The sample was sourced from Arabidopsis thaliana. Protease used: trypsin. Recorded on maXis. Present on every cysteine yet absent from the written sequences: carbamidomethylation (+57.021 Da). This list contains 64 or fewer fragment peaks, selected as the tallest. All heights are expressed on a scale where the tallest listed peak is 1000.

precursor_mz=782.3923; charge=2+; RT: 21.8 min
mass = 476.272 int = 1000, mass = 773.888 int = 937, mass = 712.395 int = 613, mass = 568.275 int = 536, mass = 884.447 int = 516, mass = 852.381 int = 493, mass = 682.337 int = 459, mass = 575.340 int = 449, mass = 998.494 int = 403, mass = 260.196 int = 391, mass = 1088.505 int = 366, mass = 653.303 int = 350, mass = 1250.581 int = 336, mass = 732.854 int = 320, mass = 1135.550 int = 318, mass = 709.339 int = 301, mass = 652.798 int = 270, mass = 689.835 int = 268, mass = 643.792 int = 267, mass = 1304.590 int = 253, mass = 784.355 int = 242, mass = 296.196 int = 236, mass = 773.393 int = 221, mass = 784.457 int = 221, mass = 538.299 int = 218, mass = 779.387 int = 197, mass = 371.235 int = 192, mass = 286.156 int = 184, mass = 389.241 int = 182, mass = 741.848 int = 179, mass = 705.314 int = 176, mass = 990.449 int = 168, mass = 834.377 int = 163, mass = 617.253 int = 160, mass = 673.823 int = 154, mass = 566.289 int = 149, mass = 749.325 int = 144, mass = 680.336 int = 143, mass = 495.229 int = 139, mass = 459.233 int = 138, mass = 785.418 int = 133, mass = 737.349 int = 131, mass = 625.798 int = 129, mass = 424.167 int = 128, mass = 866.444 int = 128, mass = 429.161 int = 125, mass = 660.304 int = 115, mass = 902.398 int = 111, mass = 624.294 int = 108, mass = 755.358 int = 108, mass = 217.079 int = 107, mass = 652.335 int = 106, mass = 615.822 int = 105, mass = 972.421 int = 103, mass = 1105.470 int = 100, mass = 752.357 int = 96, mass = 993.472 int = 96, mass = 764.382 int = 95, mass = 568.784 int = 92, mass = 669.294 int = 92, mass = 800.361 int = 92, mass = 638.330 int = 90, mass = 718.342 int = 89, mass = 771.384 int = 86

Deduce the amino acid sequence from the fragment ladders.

In neutral form, the 2+ precursor at m/z 782.3923 has a mass of 1562.770 Da.

y fragments, read from the C-terminus, starting with one water and one proton (19.018):
y2 260.196: +241.178 = a gap that fits K + L/I (order open)
y3 389.241: +129.045 = E
y4 476.272: +87.031 = S
y5 575.340: +99.068 = V
y6 712.395: +137.055 = H
y8 884.447: +172.052 = a gap that fits D + G (order open)
y9 998.494: +114.047 = N
y10 1135.550: +137.056 = H
y11 1250.581: +115.031 = D
Last y -> MH+ (whole peptide): 313.20 = a gap (residues unknown)

With a proton (1.007) as the starting point, the b ladder from the N-terminus reads:
b(n) 566.289: +565.282 = a gap (residues unknown)
b(n) 680.336: +114.047 = N
b(n) 737.349: +57.013 = G
b(n) 852.381: +115.032 = D
b(n) 1088.505: +236.124 = a gap that fits H + V (order open)
b(n) 1304.590: +216.085 = a gap that fits D + T, or E + S (order open)
MH+ minus water minus the last b ion: 241.18 = a gap that fits K + L/I (order open)

Reading, N- to C-terminus: (313.20 Da)DHNGDHVSE(241.178 Da) (unresolved stretches are given as masses).

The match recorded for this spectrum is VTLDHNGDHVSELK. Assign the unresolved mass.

313.20 Da is VTL, whose residues add up to 313.200.
241.178 Da is LK, whose residues add up to 241.179.
The peptide's calculated mass is 1562.769 Da.

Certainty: very high
Fragment ions:
| m/z | ion |
|---|---|
| 260.196 | y2 |
| 296.196 | b3-H2O |
| 371.235 | y3-H2O |
| 389.241 | y3 |
| 476.272 | y4 |
| 495.229 | b9^2 |
| 538.299 | a5 |
| 566.289 | b5 |
| 568.275 | y10^2 |
| 575.340 | y5 |
| 625.798 | y11^2 |
| 643.792 | b12-H2O^2 |
| 652.798 | b12^2 |
| 653.303 | b12^2 isotope |
| 673.823 | y12-NH3^2 |
| 680.336 | b6 |
| 682.337 | y12^2 |
| 709.339 | b13^2 |
| 712.395 | y6 |
| 732.854 | y13^2 |
| 737.349 | b7 |
| 773.393 | parent-H2O^2 |
| 773.888 | parent-NH3^2 |
| 834.377 | b8-H2O |
| 852.381 | b8 |
| 866.444 | y8-H2O |
| 884.447 | y8 |
| 972.421 | b9-NH3 |
| 998.494 | y9 |
| 1088.505 | b10 |
| 1135.550 | y10 |
| 1250.581 | y11 |
| 1304.590 | b12 |